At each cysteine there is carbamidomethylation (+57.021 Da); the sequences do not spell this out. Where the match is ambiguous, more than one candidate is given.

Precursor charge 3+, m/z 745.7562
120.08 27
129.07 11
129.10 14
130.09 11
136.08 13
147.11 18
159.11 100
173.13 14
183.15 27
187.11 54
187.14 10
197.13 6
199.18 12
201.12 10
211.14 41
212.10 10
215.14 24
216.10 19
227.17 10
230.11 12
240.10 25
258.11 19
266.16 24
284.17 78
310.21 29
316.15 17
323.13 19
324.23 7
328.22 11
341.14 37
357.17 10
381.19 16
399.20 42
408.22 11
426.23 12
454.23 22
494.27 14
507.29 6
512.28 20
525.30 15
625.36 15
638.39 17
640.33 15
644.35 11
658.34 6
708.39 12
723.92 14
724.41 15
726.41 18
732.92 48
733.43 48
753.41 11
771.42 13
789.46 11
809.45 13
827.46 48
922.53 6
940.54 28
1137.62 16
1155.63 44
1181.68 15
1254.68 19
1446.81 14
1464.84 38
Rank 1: SVEQTLLPLVSQITTLIN[+0.9840]HK [99%]
Molecular formula: C100H171N25O32; Intensity explained: 83%; Protein: Alpha-catulin (CTNNAL1, Q9UBT7); Protein's organism: Homo sapiens
Identified fragments:
  129.10 y1-H2O
  130.09 y1-NH3
  147.11 y1
  159.11 a2
  183.15 int(LP-CO)
  187.11 b2
  187.14 int(TL-CO)
  197.13 int(TL-H2O)
  199.18 int(LL-CO)
  211.14 int(LP)
  212.10 int(QT-H2O)
  215.14 int(TL)
  216.10 int(SQ)
  227.17 int(LL)
  230.11 int(QT)
  240.10 int(EQ-H2O)
  258.11 int(EQ)
  266.16 y2-H2O
  284.17 y2
  310.21 int(PLV)
  316.15 b3
  324.23 int(LLP)
  328.22 int(TLL)
  357.17 int(VEQ)
  381.19 y3-H2O
  399.20 y3
  494.27 y4-H2O
  512.28 y4
  525.30 int(PLVSQ)
  625.36 y5
  638.39 int(PLVSQI)
  640.33 b6-H2O
  658.34 b6
  708.39 y6-H2O
  723.92 y13-H2O++
  724.41 y13-NH3++
  726.41 y6
  732.92 y13++
  733.43 y13++ M+1
  753.41 b7-H2O
  771.42 b7
  789.46 y14++
  809.45 y7-H2O
  827.46 y7
  922.53 y8-H2O
  940.54 y8
  1137.62 y10-H2O
  1155.63 y10
  1446.81 y13-H2O
  1464.84 y13

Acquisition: Sample origin: Homo sapiens. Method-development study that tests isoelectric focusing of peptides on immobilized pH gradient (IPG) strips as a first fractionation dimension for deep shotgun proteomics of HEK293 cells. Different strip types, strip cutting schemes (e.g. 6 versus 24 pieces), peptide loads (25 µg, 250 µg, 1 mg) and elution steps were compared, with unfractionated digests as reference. Sample conditions: run type: fraction series; strain: HEK293; material: cells; dose: 1 mg peptide; fraction: 03. Protease used: trypsin. The fragmentation method was HCD.